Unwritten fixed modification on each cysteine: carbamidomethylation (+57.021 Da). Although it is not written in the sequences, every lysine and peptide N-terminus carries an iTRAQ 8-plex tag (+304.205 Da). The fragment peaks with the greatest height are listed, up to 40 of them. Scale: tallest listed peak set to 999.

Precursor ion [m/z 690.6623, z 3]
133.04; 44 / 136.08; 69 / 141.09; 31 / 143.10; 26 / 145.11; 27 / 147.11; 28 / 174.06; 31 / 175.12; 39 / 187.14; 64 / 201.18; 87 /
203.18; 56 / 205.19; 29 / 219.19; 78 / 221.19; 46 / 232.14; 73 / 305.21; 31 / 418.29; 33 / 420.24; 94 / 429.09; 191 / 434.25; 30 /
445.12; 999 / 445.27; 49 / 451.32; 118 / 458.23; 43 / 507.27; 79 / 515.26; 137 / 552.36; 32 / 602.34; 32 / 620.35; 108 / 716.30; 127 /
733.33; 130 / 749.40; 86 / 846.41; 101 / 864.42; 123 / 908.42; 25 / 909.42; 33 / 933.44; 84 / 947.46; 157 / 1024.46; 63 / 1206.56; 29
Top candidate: DSLEDCVTIW[Dioxidation]GPEGR
Estimated confidence: very likely, 90%
Close rivals: none in contention
Modified residues: dioxidation on W10
Calculated monoisotopic mass: 2068.9678 Da
Intensity explained: 41%
Bonds covered: 13 of 14
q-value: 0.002
Protein: C-type mannose receptor 2 (Mrc2, Q4TU93)
Observed mass: 2068.965 Da
Identified fragments:
* 947.46 = y8
* 515.26 = y5
* 733.33 = y6
* 716.30 = y6-NH3
* 864.42 = b5
* 620.35 = b3
* 846.41 = y7
* 420.24 = b1
* 749.40 = b4
* 507.27 = b2
* 232.14 = y2
* 1024.46 = b6
* 133.04 = immonium C(cam)
* 458.23 = y4
* 175.12 = y1
* 602.34 = b3-H2O
* 305.21 = intact tag
* 1206.56 = y10

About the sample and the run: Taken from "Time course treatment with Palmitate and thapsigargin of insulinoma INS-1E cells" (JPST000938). This one is from Rattus rattus. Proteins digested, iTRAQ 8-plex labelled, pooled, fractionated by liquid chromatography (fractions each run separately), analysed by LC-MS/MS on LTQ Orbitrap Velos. Recorded for this sample: material: INS-1E insulinoma cells; strain: INS-1E. Protein cleavage by trypsin. MS2 spectra: HCD, acquired on LTQ Orbitrap Velos.